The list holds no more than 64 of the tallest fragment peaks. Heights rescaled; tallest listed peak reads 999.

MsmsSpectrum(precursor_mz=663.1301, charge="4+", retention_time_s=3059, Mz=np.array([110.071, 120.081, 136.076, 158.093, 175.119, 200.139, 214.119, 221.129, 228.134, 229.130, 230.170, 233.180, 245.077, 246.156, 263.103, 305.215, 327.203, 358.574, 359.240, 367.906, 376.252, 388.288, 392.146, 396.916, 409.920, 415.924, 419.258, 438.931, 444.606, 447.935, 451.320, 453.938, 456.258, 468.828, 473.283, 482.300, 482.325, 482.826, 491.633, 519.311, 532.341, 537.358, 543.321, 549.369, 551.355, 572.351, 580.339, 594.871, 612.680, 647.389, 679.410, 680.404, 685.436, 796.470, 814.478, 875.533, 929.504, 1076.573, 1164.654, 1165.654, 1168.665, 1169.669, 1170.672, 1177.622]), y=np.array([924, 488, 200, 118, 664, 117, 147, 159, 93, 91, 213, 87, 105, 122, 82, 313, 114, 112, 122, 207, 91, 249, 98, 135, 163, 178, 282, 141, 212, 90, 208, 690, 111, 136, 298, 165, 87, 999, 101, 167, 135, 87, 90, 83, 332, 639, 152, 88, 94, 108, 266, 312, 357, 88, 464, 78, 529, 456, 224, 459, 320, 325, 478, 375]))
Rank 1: [TMTpro]-NIK[TMTpro]HSGNITFDEIVNIAR, 0.99
Mods: a TMTpro tag on the N-terminus and a TMTpro tag on K3
Formula: C105[13C]14H195N29[15N]4O34
Calculated monoisotopic mass: 2648.4895 Da
Intensity explained: 67%
Bond coverage: 17 of 17
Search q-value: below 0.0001
Measured neutral mass: 2648.491 Da
Stretches of unproven order: none
Peak assignments:
482.826	b3²⁺
110.071	imm(H)
453.938	b7³⁺
175.119	y1
572.351	y5
929.504	y8
120.081	imm(F)
814.478	y7
1076.573	y9
1177.622	y10
685.436	y6
551.355	b4²⁺
305.215	tag ion
680.404	b7²⁺
473.283	y4
419.258	b1
367.906	b4³⁺
415.924	b6³⁺
214.119	internal-VN
532.341	b2
396.916	b5³⁺
359.240	y3
246.156	y2
158.093	y1-NH3
200.139	internal-NI-CO
327.203	internal-IVN
456.258	y4-NH3
245.077	internal-DE
491.633	b8³⁺
392.146	internal-FDE
612.680	b11³⁺
228.134	internal-NI
229.130	y2-NH3
594.871	b5²⁺
796.470	y7-H2O
263.103	internal-FD

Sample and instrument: Taxonomy: Homo sapiens. Sample conditions: strain: LNCaP; material: nuclear lysate. Enzymatic digestion was performed using trypsin. The peptide ions were fragmented by HCD; the mass spectrometer was Orbitrap Exploris 480.